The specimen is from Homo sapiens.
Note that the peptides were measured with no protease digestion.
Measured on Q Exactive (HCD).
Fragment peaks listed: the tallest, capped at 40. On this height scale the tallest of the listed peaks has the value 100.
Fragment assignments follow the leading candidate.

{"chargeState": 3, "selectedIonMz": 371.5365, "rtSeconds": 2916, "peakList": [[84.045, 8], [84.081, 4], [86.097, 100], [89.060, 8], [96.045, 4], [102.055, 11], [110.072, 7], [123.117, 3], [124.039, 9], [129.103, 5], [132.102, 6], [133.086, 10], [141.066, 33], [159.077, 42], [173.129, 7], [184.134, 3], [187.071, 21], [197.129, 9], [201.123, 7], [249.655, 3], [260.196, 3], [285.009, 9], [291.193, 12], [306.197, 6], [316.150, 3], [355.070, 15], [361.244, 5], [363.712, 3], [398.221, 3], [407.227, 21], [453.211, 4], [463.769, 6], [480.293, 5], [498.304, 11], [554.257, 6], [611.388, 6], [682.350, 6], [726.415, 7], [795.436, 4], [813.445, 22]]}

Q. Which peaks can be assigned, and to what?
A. y1 (132.102), y2 (260.196), y3 (361.244), y4 (498.304), y4²⁺ (249.655), y5 (611.388), y5²⁺ (306.197), y6 (726.415), y6²⁺ (363.712), y7 (813.445), y7²⁺ (407.227), y8²⁺ (463.769), b2 (187.071), y4-H2O (480.293), y7-H2O (795.436), y7-H2O²⁺ (398.221), a2 (159.077), internal-IS-CO (173.129), internal-IS (201.123), internal-ISD (316.150), internal-SDIH (453.211), E-H2O immonium (84.045), K-NH3 immonium (84.081), L/I immonium (86.097), E immonium (102.055), H immonium (110.072)

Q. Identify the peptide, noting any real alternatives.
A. GEISDIHTKL - 0.99

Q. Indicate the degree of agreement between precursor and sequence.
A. Calculated m/z: 371.5364; error: +0.3 ppm.

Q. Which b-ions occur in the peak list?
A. b2.